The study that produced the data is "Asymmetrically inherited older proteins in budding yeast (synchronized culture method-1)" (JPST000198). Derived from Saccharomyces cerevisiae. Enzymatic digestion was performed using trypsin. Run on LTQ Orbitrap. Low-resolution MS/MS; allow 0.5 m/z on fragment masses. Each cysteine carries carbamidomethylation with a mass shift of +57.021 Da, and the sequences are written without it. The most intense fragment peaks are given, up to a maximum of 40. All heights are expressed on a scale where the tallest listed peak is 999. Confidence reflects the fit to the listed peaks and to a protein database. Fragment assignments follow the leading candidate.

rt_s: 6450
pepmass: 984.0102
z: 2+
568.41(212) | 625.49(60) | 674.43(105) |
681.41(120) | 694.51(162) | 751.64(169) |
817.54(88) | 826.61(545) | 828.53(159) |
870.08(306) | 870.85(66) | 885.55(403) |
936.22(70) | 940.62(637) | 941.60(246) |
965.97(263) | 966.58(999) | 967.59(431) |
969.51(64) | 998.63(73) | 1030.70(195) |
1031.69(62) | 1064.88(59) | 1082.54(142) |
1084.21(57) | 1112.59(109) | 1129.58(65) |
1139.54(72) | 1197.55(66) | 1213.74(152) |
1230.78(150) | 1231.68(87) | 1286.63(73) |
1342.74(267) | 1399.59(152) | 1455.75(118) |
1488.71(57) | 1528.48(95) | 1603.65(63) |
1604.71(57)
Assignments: 568.41: y4; 625.49: b6; 681.41: y5; 817.54: y14-H2O²⁺; 826.61: y14²⁺; 828.53: y6; 870.08: y15²⁺; 885.55: y7; 969.51: b9; 998.63: y8; 1082.54: b10; 1112.59: y9; 1139.54: b11; 1213.74: y10; 1286.63: b12; 1342.74: y11; 1399.59: b13; 1455.75: y12
What it could be:
1. DISPVIETNIGFIETYR | 99%
Molecular formula: C89H139N21O29
Calculated monoisotopic mass: 1966.0048 Da
Bond coverage: 11 of 16
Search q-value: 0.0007
Protein match: Probable dipeptidyl peptidase 3 (YOL057W, Q08225)
Position in protein: 312-328
Observed mass: 1966.006 Da